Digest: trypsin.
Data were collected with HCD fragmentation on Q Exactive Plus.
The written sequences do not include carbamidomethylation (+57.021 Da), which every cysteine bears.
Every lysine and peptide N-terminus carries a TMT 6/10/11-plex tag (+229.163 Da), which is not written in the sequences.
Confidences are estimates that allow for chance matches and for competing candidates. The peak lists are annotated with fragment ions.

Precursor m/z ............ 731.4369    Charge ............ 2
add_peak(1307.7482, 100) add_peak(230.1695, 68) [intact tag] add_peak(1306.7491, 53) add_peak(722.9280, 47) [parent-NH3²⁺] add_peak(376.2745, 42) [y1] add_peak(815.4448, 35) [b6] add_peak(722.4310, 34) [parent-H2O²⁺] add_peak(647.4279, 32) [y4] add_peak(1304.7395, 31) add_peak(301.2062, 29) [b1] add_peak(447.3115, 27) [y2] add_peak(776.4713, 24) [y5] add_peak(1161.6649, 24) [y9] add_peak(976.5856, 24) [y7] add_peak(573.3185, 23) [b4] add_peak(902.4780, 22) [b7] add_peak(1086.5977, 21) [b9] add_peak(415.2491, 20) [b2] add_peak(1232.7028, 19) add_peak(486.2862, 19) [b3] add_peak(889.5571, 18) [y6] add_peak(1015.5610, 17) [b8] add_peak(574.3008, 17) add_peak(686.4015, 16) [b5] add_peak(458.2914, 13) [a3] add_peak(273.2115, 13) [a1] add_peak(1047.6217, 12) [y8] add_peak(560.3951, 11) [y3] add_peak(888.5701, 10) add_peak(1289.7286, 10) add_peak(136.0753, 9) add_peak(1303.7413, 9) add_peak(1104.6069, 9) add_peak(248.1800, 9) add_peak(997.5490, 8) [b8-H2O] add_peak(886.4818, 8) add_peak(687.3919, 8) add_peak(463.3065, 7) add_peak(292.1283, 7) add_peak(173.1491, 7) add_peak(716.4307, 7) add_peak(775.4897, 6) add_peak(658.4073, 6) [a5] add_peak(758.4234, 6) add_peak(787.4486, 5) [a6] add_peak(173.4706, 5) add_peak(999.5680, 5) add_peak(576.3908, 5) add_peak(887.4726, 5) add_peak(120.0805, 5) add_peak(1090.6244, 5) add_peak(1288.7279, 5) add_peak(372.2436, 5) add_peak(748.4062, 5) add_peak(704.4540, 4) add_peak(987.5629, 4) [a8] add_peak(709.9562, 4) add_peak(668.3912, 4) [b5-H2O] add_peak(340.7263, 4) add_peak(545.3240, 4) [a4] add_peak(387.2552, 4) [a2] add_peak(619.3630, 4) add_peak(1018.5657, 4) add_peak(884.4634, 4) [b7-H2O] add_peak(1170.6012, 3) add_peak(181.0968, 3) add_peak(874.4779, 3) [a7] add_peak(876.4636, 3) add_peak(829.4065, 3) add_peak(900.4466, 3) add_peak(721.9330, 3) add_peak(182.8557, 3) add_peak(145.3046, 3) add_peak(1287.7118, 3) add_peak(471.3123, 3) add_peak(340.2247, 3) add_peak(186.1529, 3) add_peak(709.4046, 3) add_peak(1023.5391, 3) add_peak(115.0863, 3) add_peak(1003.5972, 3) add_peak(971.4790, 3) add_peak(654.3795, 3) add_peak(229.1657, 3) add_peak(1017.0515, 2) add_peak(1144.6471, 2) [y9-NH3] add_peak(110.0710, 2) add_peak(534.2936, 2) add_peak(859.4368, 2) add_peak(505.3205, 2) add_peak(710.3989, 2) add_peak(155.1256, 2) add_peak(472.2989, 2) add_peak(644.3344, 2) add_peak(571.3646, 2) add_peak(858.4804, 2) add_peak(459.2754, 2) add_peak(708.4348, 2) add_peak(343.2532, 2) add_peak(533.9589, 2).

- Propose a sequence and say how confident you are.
  ANASLESLAK, 99%

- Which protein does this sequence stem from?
  acetyl-CoA C-acyltransferase (CTHT_0045020, G0S994, Chaetomium thermophilum), residues 242 to 251.

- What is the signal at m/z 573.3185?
  The m/z 573.3185 peak is b4, meaning the first 4 residues (ANAS), charge 1+.